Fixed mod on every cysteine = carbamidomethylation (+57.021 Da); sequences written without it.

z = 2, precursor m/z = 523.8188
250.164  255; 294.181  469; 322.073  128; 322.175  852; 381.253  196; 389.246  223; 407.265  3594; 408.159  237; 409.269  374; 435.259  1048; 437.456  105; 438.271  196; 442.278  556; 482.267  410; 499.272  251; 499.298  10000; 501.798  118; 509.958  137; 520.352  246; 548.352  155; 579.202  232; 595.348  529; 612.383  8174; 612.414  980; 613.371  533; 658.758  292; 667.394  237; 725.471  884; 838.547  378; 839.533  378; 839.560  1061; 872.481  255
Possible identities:
1. (pyro)-QPIIIGPLGR: 99%
PTMs: cyclisation to pyroglutamate on the N-terminus | Molecular formula: C49H83N13O12 | Explained intensity: 82% | Bond coverage: 5 of 9 | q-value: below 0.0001 | Precursor neutral mass: 1045.623 Da | Residues whose order the peaks leave open: Q1-P2, P7-R10
Interpreted peaks: 294.181 is a3 | 322.175 is b3 | 381.253 is IIGP internal | 407.265 is a4 | 435.259 is b4 | 442.278 is y4 | 482.267 is y5-NH3 | 499.298 is y5 | 520.352 is a5 | 548.352 is b5 | 595.348 is y6-NH3 | 612.383 is y6 | 725.471 is y7 | 838.547 is y8

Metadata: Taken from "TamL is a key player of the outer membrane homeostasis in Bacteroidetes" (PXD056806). Species sampled: Flavobacterium johnsoniae. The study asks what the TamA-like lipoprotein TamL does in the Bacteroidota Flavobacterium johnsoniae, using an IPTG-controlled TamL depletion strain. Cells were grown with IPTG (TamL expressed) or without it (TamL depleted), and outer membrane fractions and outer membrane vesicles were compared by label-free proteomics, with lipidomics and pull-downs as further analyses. Conditions of this sample: medium: CYE medium. The sample was digested using trypsin. Instrument of acquisition: timsTOF Pro.